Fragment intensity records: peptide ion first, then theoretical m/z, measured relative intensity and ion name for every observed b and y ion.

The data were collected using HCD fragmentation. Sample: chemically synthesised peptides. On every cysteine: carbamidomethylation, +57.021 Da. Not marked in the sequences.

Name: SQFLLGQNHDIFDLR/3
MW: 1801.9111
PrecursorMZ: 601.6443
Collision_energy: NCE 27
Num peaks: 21
175.1190 3 y1
216.0979 53 b2
288.2030 37 y2
363.1663 17 b3
403.2299 1 y3
458.2378 2 y7^2+
476.2504 6 b4
515.2593 3 y8^2+
550.2984 4 y4
570.7753 3 b10^2+
589.3344 1 b5
607.7993 36 y10^2+
663.3824 5 y5
664.3413 43 y11^2+
720.8834 38 y12^2+
778.4094 7 y6
794.4175 100 y13^2+
915.4683 4 y7
1029.5112 3 y8
1214.5913 4 y10
1327.6753 1 y11

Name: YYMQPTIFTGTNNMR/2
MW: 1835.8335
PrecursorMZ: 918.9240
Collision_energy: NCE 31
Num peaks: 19
175.1190 5 y1
306.1594 2 y2
327.1339 81 b2
420.2024 1 y3
458.1744 12 b3
470.7189 1 y8^2+
534.2453 2 y4
586.2330 5 b4
626.3112 7 y11^2+
635.2930 2 y5
692.3145 13 y6
793.3621 17 y7
897.4175 1 b7
940.4305 37 y8
1053.5146 8 y9
1154.5623 8 y10
1251.6150 100 y11
1379.6736 7 y12
1510.7141 4 y13

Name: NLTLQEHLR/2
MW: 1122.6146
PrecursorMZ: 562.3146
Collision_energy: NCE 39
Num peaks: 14
175.1190 29 y1
228.1343 28 b2
277.6559 1 y4^2+
288.2030 15 y2
329.1819 10 b3
341.6852 2 y5^2+
398.2272 4 y6^2+
425.2619 34 y3
448.7511 1 y7^2+
554.3045 31 y4
682.3631 60 y5
795.4471 60 y6
896.4948 100 y7
1009.5789 2 y8

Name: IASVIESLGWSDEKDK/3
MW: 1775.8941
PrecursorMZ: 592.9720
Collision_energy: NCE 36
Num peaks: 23
147.1128 8 y1
185.1284 50 b2
262.1397 15 y2
272.1605 13 b3
361.1718 2 y6^2+
371.2289 9 b4
390.2347 19 y3
482.7222 7 y8^2+
519.2773 26 y4
539.2642 2 y9^2+
582.7802 10 y10^2+
634.3043 18 y5
647.3015 10 y11^2+
703.8436 11 y12^2+
721.3363 61 y6
796.8937 4 y14^2+
832.4123 4 y15^2+
907.4156 28 y7
964.4371 100 y8
1077.5211 24 y9
1164.5531 48 y10
1293.5957 31 y11
1406.6798 12 y12

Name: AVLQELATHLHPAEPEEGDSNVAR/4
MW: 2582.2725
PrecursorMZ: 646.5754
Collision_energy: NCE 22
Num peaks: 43
171.1128 35 b2
175.1190 9 y1
230.1373 3 y4^2+
246.1561 39 y2
273.6534 14 y5^2+
284.1969 10 b3
331.1668 8 y6^2+
345.2245 25 y3
359.6776 17 y7^2+
412.2554 1 b4
424.1989 21 y8^2+
459.2674 33 y4
504.2719 5 b14^3+
536.6229 9 b15^3+
537.2465 17 y10^2+
546.2994 48 y5
579.6370 27 b16^3+
607.3380 6 b11^2+
622.6512 25 b17^3+
641.6584 9 b18^3+
643.9731 1 y18^3+
654.3821 2 b6
661.3264 30 y6
680.0007 9 b19^3+
685.8127 3 y13^2+
691.3830 5 b13^2+
709.0114 8 b20^3+
718.3478 72 y7
724.6821 3 y20^3+
755.9042 75 b14^2+
767.3682 7 y21^3+
780.0485 6 b22^3+
804.4307 6 b15^2+
805.0629 30 y22^3+
847.3904 31 y8
868.9520 100 b16^2+
933.4733 31 b17^2+
961.9839 8 b18^2+
1019.4974 14 b19^2+
1063.0134 3 b20^2+
1073.4858 1 y10
1120.0349 5 b21^2+
1213.6688 4 b11

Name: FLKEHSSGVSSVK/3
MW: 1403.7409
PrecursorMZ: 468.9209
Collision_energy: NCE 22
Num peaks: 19
147.1128 17 y1
246.1812 3 y2
261.1598 16 b2
328.1818 18 b5^2+
371.6978 34 b6^2+
375.7032 16 y8^2+
415.2138 14 b7^2+
420.2453 9 y4
444.2327 7 y9^2+
508.7540 12 y10^2+
536.7747 5 b10^2+
572.8015 100 y11^2+
576.3351 15 y6
580.2908 9 b11^2+
629.3435 33 y12^2+
629.8250 31 b12^2+
655.3562 14 b5
663.3672 25 y7
750.3992 17 y8

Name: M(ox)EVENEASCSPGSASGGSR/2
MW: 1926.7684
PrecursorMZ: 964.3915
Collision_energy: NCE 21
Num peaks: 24
277.0853 17 b2
376.1537 28 b3
376.1939 13 y4
463.2259 28 y5
505.1963 24 b4
534.2631 15 y6
748.2818 23 b6
775.3693 100 y9
819.3189 29 b7
826.3525 18 y17^2+
862.4013 62 y10
906.3510 24 b8
1022.4320 26 y11
1066.3816 20 b9
1109.4640 65 y12
1153.4136 35 b10
1180.5011 58 y13
1250.4664 9 b11
1307.4878 8 b12
1423.5867 28 y15
1465.5570 12 b14
1552.5890 41 b15
1552.6293 41 y16
1651.6976 11 y17

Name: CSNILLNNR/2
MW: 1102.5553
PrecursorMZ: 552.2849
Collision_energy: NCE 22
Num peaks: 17
175.1190 3 y1
248.0699 24 b2
289.1619 7 y2
362.1129 33 b3
403.2048 33 y3
428.7536 2 y7^2+
472.2696 1 y8^2+
475.1969 46 b4
516.2889 60 y4
588.2810 18 b5
629.3729 100 y5
701.3651 9 b6
742.4570 20 y6
815.4080 1 b7
856.4999 30 y7
929.4509 1 b8
943.5320 5 y8

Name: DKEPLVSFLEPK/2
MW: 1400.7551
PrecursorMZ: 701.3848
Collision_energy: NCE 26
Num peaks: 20
147.1128 2 y1
244.1292 23 b2
244.1656 22 y2
373.1718 50 b3
470.2245 1 b4
486.2922 2 y4
515.3026 8 y9^2+
579.8239 2 y10^2+
583.3086 2 b5
633.3607 3 y5
643.8714 8 y11^2+
682.3770 6 b6
720.3926 16 y6
769.4091 1 b7
819.4611 6 y7
916.4775 1 b8
932.5452 4 y8
1029.5979 100 y9
1158.6041 32 b10
1158.6405 32 y10

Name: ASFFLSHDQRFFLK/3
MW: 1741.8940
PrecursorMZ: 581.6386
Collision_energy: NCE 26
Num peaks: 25
147.1128 7 y1
159.0764 14 b2
260.1969 3 y2
306.1448 5 b3
407.2653 1 y3
419.7503 41 y6^2+
453.2112 4 b8^2+
453.2133 4 b4
477.2638 3 y7^2+
545.7933 11 y8^2+
566.2973 1 b5
589.3093 41 y9^2+
645.8513 63 y10^2+
668.8253 1 b11^2+
719.3855 100 y11^2+
742.3595 5 b12^2+
790.3882 1 b7
792.9197 83 y12^2+
798.9016 9 b13^2+
836.4357 34 y13^2+
838.4934 4 y6
905.4152 13 b8
953.5203 2 y7
1090.5792 1 y8
1177.6113 1 y9